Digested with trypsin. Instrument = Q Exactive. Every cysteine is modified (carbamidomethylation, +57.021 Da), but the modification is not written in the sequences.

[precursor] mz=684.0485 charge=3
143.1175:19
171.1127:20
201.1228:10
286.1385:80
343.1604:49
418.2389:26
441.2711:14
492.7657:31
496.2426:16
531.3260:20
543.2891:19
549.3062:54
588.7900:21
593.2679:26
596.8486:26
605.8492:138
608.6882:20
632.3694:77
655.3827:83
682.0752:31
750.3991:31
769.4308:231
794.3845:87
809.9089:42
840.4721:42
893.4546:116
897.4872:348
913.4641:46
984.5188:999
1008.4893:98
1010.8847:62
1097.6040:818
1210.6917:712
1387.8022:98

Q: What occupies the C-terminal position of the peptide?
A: Arginine [R].

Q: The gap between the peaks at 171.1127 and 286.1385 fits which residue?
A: The residue matching the gap of 115.0258 is aspartate (D), residue mass 115.0269.

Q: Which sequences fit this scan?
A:
- GLDLNDLVLLSGAHTIGVSR - firm, 99%

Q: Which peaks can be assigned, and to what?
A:
y10	984.5188
y11	1097.6040
y9	897.4872
y7	769.4308
y12 2+	605.8492
y13 2+	655.3827
b3	286.1385
y6	632.3694
y11 2+	549.3062
internal DLN	343.1604
y8	840.4721
y10 2+	492.7657
y4	418.2389
y12-H2O 2+	596.8486
b2	171.1127
y5	531.3260
a2	143.1175
b5-NH3	496.2426
internal DLVL	441.2711
internal LS	201.1228

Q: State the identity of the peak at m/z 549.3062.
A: m/z 549.3062, ion y11 2+, the last 11 residues (LSGAHTIGVSR), charge 2+.

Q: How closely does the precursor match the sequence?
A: The expected m/z is 684.0479, making the error +0.9 ppm.

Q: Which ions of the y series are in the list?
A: y4, y5, y6, y7, y8, y9, y10, y11, y12 and y13.

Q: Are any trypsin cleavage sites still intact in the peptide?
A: None.